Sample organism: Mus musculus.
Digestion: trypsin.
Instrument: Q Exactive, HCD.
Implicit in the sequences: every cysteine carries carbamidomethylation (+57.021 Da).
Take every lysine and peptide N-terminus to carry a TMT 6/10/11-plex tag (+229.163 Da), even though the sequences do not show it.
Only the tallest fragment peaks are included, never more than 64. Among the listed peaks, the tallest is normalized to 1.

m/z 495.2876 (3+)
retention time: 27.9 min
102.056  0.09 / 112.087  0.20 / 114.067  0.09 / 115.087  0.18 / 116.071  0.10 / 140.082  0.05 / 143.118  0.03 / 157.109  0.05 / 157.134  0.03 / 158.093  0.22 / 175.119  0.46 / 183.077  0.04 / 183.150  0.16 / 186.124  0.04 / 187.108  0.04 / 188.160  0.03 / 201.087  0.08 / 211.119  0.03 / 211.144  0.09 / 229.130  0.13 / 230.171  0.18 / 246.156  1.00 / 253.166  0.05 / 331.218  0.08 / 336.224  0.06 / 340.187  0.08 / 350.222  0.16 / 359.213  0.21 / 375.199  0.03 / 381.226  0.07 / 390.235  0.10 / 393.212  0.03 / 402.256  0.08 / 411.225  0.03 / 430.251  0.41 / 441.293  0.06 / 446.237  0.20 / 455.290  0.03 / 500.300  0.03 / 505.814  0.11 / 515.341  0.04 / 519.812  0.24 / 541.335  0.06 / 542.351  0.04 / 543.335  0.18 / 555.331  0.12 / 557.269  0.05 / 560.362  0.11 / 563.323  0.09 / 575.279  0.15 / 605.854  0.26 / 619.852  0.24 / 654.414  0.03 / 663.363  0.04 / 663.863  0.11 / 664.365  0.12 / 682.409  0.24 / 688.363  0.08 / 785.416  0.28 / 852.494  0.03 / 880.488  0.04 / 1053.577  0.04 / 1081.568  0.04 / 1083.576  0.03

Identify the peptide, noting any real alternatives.
EALRPLEAEAR (99%)

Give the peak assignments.
102.056 imm E, 112.087 imm R-NH3, 157.109 y1-H2O, 158.093 y1-NH3, 175.119 y1, 183.077 internal-EA-H2O, 183.150 internal-PL-CO, 201.087 internal-EA, 211.144 internal-PL, 229.130 y2-NH3, 230.171 cleaved tag, 246.156 y2, 331.218 a1, 340.187 internal-PLE, 350.222 b4²⁺, 359.213 b1, 375.199 y3, 390.235 b5-NH3²⁺, 393.212 y7²⁺, 402.256 a2, 411.225 internal-PLEA, 430.251 b2, 446.237 y4, 455.290 b6²⁺, 515.341 a3, 519.812 b7²⁺, 543.335 b3, 555.331 b8²⁺, 557.269 y5-H2O, 563.323 y10²⁺, 575.279 y5, 619.852 b9²⁺, 682.409 b4-NH3, 688.363 y6, 785.416 y7

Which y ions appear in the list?
y1, y2, y3, y4, y5, y6, y7 and y10.

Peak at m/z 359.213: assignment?
You are looking at b1 at m/z 359.213, which corresponds to the first residue (E), charge 1+.

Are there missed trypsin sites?
No site was missed.